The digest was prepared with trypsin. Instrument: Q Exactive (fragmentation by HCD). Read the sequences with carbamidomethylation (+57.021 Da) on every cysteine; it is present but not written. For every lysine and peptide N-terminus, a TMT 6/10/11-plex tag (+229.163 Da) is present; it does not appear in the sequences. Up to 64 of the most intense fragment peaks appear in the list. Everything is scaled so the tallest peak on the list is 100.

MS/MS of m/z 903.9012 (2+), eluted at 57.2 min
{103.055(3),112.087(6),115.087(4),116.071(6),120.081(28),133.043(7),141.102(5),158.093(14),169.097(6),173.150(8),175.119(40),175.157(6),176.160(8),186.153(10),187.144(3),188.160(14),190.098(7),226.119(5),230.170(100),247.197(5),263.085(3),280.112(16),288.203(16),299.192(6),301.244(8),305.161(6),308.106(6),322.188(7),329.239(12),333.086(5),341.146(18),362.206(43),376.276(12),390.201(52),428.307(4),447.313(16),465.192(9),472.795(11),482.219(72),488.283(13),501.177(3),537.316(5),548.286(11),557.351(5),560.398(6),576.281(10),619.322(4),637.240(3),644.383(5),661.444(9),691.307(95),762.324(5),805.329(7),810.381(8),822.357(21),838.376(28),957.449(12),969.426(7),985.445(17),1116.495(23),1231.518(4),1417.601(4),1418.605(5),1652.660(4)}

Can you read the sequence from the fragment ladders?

Given a precursor m/z of 903.9012 and a charge of 2+, the neutral mass equals 1805.788 Da.

Take water plus a proton (19.018) as the start and read the y series from the C-terminus:
y1 175.119: +156.101 = R
y2 322.188: +147.069 = F
y3 482.219: +160.031 = C(+57.02)
y 822.357: +340.138 = a gap, left open
y 969.426: +147.069 = F
y 1116.495: +147.069 = F
y 1231.518: +115.023 = D
y 1417.601: +186.083 = W
From the final y ion to the whole peptide (MH+): 389.19 = C(+57.02) with the terminal +229.16

In the b series, reading runs from the N-terminus and begins at a proton (1.007):
b1 390.201: +389.194 = C(+57.02) with the terminal +229.16
b2 576.281: +186.080 = W
b3 691.307: +115.026 = D
b4 838.376: +147.069 = F
b5 985.445: +147.069 = F

Together the steps give CWDFF<340.138>CFR, with each open stretch written as its mass.

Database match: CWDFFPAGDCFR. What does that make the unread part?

- PAGD: calculated 340.138, observed 340.138
The peptide's calculated mass is 1805.786 Da.

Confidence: confident, 99%
Identified fragments:
* 112.087 = imm R-NH3
* 120.081 = imm F
* 133.043 = imm C(cam)
* 141.102 = int PA-CO
* 158.093 = y1-NH3
* 169.097 = int PA
* 175.119 = y1
* 226.119 = int PAG
* 230.170 = tag ion
* 280.112 = int CF-CO
* 305.161 = y2-NH3
* 308.106 = int CF
* 322.188 = y2
* 333.086 = int GDC
* 341.146 = int PAGD
* 362.206 = a1
* 390.201 = b1
* 465.192 = y3-NH3
* 482.219 = y3
* 501.177 = int PAGDC
* 548.286 = a2
* 576.281 = b2
* 637.240 = y5-NH3
* 691.307 = b3
* 805.329 = y7-NH3
* 810.381 = a4
* 822.357 = y7
* 838.376 = b4
* 957.449 = a5
* 969.426 = y8
* 985.445 = b5
* 1116.495 = y9
* 1231.518 = y10
* 1417.601 = y11
* 1418.605 = y11 isotope